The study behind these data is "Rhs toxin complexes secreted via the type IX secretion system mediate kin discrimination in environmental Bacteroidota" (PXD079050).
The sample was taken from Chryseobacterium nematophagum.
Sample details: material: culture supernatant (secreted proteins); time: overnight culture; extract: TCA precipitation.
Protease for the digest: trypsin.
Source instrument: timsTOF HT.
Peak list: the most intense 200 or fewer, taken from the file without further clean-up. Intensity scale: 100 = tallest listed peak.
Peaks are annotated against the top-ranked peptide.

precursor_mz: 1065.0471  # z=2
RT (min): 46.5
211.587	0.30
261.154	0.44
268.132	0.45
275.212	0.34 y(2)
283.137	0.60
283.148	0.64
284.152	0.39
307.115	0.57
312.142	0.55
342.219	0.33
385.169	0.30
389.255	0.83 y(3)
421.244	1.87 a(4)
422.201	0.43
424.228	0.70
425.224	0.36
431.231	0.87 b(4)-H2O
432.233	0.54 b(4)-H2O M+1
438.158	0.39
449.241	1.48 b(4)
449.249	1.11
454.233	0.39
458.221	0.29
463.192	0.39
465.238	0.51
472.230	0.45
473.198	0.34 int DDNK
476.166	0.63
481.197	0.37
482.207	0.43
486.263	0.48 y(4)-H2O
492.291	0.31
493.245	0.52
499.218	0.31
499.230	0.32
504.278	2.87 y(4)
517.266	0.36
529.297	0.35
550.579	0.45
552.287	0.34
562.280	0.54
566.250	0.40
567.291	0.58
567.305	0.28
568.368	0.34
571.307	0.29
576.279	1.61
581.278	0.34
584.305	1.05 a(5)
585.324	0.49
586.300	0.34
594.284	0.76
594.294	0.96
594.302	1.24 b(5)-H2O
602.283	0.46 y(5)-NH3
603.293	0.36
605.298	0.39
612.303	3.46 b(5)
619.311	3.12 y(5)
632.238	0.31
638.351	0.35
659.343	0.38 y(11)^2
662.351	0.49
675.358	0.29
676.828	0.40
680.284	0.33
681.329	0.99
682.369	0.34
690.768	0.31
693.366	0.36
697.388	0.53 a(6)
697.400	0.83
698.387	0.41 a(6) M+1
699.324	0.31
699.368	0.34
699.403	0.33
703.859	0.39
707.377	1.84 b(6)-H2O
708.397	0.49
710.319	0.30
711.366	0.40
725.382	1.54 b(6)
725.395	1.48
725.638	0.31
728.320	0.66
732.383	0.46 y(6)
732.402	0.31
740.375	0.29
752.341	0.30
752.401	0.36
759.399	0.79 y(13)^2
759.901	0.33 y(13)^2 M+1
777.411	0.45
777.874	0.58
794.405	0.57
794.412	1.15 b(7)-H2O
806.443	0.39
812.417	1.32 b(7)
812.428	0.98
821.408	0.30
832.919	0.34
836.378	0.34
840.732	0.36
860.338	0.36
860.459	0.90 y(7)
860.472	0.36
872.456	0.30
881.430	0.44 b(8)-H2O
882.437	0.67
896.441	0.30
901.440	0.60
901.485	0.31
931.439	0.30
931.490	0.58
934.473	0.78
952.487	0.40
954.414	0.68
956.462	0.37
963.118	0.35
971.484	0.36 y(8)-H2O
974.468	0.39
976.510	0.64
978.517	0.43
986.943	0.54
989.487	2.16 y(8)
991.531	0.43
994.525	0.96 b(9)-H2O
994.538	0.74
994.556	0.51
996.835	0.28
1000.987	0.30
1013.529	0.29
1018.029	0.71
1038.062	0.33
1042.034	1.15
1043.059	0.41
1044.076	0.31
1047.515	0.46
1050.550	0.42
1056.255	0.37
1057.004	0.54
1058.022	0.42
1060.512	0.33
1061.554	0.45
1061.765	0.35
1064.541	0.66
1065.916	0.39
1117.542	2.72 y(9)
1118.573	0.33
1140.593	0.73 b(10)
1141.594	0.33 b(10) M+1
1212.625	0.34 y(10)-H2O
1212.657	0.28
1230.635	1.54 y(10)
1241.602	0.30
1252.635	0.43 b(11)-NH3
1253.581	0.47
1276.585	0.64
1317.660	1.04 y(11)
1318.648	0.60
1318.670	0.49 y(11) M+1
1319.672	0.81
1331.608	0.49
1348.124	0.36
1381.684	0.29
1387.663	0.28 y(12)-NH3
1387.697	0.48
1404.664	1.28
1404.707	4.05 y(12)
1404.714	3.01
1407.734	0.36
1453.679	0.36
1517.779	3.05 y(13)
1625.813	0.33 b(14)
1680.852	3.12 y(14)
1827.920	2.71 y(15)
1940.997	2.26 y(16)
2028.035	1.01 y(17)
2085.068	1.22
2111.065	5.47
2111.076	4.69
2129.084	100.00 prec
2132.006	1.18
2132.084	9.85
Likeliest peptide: TSIFYISSLQEQIDDNKK
Confidence: secure, 99%
Not ruled out: none
Chemical formula: C94H149N23O33 | Calculated monoisotopic mass: 2128.0688 Da | Precursor mass error: +5.1 ppm | Explained intensity: 64% | Cleavages seen: 16 of 17 | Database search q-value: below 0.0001 | Residues whose order the peaks leave open: none